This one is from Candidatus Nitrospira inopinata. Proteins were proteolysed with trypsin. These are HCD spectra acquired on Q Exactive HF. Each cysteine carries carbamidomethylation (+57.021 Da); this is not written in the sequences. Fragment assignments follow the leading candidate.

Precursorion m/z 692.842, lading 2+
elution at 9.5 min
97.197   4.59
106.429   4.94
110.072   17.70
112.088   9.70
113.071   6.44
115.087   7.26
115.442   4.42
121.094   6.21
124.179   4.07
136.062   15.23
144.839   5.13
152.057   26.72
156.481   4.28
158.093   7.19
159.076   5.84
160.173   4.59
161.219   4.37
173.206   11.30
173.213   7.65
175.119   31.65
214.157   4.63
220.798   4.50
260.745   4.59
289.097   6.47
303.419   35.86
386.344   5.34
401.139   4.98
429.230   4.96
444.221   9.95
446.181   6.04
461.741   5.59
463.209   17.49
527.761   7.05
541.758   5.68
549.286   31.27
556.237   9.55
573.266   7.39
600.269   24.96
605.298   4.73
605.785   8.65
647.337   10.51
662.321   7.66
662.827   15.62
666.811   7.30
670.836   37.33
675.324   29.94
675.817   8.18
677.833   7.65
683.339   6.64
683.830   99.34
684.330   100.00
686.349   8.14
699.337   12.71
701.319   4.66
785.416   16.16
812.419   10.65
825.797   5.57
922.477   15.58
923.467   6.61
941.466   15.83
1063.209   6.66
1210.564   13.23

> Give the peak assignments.
imm. H: 110.072
imm. R-NH3: 112.088
y1-NH3: 158.093
b2: 159.076
y1: 175.119
int(CQ): 289.097
b4: 444.221
y3-NH3: 446.181
b8^2+: 461.741
y3: 463.209
b9^2+: 541.758
y8^2+: 549.286
b5-NH3: 556.237
b5: 573.266
y4: 600.269
y9-NH3^2+: 605.298
b10^2+: 605.785
prec-NH3^2+: 684.330
b6: 686.349
y5: 699.337
b7: 785.416
y6: 812.419
b8: 922.477
y7: 941.466
b10: 1210.564

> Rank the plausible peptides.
{"ASEREIVHCQR": "secure, 99%"}

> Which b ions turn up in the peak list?
b2, b4, b5, b6, b7, b8, b9 and b10.

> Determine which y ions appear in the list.
y1, y3, y4, y5, y6, y7 and y8.

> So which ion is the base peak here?
The peak at m/z 684.330 comes from prec-NH3^2+, that is, the whole peptide after loss of ammonia.

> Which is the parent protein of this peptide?
RNA polymerase sigma factor SigA (rpoD, A0A0S4KPI9), residues 273 to 283.